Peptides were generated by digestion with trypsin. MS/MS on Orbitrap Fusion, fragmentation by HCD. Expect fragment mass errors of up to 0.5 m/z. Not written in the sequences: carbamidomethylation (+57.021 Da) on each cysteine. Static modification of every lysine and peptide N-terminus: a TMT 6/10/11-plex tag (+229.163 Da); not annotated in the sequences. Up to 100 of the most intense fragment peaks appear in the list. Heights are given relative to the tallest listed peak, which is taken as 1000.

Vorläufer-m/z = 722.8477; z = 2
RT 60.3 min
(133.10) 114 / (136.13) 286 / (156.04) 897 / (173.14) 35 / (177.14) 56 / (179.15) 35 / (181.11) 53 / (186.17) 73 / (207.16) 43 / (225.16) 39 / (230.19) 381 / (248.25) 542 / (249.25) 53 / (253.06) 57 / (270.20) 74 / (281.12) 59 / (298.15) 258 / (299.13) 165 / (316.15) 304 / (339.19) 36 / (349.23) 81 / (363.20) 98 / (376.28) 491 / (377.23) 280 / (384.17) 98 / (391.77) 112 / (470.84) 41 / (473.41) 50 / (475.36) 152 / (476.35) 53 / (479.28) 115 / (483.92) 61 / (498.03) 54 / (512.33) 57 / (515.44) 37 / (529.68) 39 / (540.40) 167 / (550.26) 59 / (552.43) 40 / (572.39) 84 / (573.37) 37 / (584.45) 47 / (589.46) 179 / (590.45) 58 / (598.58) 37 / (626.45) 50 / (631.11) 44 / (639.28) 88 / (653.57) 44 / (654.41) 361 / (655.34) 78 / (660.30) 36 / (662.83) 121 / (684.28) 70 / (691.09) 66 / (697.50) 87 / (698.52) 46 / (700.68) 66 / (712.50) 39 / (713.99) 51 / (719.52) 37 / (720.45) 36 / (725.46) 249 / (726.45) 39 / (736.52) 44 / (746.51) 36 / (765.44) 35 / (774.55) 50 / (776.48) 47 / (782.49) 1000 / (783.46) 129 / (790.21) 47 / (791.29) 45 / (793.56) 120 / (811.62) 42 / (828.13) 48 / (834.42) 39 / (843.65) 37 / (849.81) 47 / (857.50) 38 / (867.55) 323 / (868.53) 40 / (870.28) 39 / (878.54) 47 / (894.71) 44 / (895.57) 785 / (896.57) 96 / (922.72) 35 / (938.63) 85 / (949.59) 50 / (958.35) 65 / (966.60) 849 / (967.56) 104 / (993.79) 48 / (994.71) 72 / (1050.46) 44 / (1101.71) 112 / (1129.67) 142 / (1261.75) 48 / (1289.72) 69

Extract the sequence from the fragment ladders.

A neutral mass of 1443.681 Da follows from the precursor at m/z 722.8477 with charge 2+.

Starting from water plus a proton (19.018), the y series reads from the C-terminus:
y1 156.04: +137.02 = H
y2 316.15: +160.11 = C(+57.02)
y3 479.28: +163.13 = Y
y4 550.26: +70.98 = A
From the final y ion to the whole peptide (MH+): 894.43 = a gap of unknown composition

In the b series, reading runs from the N-terminus and begins at a proton (1.007):
b2 540.40: +539.39 = a gap (could be F + Y, or M(+15.99) + Y, after taking off the terminal +229.16, in either order)
b3 654.41: +114.01 = N
b4 725.46: +71.05 = A
b5 782.49: +57.03 = G
b6 895.57: +113.08 = L/I
b7 966.60: +71.03 = A
b8 1129.67: +163.07 = Y
b9 1289.72: +160.05 = C(+57.02)
Mass difference, last b ion to MH+ minus H2O: 136.96 = H

Combined: <539.39>NAGLAYCH. These steps give only the mass of each gap. Leu and Ile weigh the same, so both are written L.

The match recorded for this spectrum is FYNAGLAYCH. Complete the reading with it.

539.39 Da is [+229.1629]-FY, whose residues add up to 539.295.
Whole peptide: calculated 1443.681 Da, measured 1443.681.

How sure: confident, 99%
Peaks accounted for: 136.13 immonium Y, 156.04 y1, 298.15 y2-H2O, 316.15 y2, 349.23 a1, 479.28 y3, 512.33 a2, 540.40 b2, 550.26 y4, 626.45 a3, 654.41 b3, 655.34 b3 isotope, 697.50 a4, 725.46 b4, 726.45 b4 isotope, 765.44 b5-NH3, 782.49 b5, 783.46 b5 isotope, 867.55 a6, 878.54 b6-NH3, 895.57 b6, 896.57 b6 isotope, 938.63 a7, 949.59 b7-NH3, 966.60 b7, 967.56 b7 isotope, 1101.71 a8, 1129.67 b8, 1289.72 b9